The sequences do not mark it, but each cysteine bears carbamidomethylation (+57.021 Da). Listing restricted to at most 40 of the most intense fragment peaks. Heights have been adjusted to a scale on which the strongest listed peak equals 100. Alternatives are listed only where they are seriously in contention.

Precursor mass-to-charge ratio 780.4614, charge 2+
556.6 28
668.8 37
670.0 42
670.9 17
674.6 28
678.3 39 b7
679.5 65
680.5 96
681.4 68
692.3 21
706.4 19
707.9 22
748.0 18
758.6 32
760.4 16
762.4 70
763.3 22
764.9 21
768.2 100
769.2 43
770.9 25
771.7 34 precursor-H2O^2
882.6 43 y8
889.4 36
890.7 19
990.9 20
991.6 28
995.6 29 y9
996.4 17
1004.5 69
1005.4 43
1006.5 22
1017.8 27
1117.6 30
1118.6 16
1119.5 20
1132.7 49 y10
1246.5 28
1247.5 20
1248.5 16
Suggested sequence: DAAAVHLIPVELALK (0.90)
Precursor mass error: -0.0 ppm; Intensity explained: 14%; Bond coverage: 3 of 14; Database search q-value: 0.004; Organism: Ceratopteris richardii; Measured neutral mass: 1558.908 Da; Order not fixed by the main ion series: D1-V5, I8-K15

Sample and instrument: Taxonomy: Ceratopteris richardii. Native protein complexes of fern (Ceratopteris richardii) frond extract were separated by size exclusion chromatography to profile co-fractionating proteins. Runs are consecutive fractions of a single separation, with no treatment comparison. The sample: run type: fraction series; material: frond extract; extract: native extract, size exclusion chromatography. Proteins were proteolysed with trypsin. The instrument was Orbitrap Fusion. Fragment tolerance: 0.5 m/z.